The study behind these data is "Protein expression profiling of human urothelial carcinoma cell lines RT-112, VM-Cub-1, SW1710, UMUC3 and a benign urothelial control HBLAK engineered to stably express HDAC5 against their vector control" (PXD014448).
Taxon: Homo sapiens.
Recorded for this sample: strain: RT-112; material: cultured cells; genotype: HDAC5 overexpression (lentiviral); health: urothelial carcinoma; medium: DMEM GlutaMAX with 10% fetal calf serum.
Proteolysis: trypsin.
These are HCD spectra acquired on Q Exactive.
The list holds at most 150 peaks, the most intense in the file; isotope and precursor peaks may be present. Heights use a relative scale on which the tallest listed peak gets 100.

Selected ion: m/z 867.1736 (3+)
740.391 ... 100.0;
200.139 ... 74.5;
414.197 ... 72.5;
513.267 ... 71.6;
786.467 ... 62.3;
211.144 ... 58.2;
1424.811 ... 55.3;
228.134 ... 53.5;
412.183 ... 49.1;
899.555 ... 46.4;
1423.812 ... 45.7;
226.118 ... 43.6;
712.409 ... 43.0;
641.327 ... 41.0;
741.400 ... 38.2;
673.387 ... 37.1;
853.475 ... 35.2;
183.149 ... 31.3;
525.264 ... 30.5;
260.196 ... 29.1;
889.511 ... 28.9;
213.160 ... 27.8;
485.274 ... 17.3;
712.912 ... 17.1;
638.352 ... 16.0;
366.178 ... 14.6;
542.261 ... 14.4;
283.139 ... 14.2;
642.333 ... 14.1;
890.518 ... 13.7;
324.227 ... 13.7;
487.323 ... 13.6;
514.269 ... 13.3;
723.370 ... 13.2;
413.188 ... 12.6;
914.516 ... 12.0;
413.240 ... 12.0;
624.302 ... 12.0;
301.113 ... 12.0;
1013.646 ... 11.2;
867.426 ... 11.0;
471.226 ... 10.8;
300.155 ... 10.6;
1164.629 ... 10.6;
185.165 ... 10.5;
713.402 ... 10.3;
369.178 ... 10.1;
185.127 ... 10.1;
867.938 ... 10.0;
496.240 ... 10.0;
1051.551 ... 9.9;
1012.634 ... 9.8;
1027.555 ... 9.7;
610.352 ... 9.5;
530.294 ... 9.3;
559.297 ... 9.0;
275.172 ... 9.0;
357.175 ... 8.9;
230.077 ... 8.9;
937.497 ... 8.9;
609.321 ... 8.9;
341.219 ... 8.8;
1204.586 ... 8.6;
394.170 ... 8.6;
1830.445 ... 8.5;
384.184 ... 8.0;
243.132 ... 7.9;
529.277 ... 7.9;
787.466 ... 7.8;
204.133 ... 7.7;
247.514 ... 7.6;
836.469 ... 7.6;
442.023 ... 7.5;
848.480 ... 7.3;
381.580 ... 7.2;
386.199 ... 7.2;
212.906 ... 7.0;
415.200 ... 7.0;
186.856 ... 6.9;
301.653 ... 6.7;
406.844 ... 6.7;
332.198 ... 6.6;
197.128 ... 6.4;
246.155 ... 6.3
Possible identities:
1. [Carbamidomethyl]-GIEGVQVIPLIPGAGEIIIADNIIK | moderate
What each peak is: 740.391 b7, 200.139 a2, 414.197 b4, 513.267 b5, 786.467 y7, 211.144 int IP, 1424.811 y14 M+1, 228.134 b2, 412.183 int PGAGE, 899.555 y8, 1423.812 y14, 226.118 int PGA, 712.409 y14²⁺, 641.327 b6, 741.400 b7 M+1, 673.387 y6, 853.475 b8, 183.149 int IP-CO, 525.264 int PGAGEI, 260.196 y2, 213.160 int VI, 485.274 a5, 712.912 y14²⁺ M+1, 283.139 int PGAG, 642.333 b6 M+1, 324.227 int IPL, 487.323 y4, 514.269 b5 M+1, 723.370 b7-NH3, 413.188 int PGAGE M+1, 413.240 int GEII, 624.302 b6-NH3, 301.113 int ADN, 300.155 int IEG, 185.165 int VI-CO, 185.127 int IA, 1012.634 y9, 357.175 b3, 230.077 int DN, 341.219 int QVI, 243.132 int IE, 787.466 y7 M+1, 386.199 a4, 415.200 b4 M+1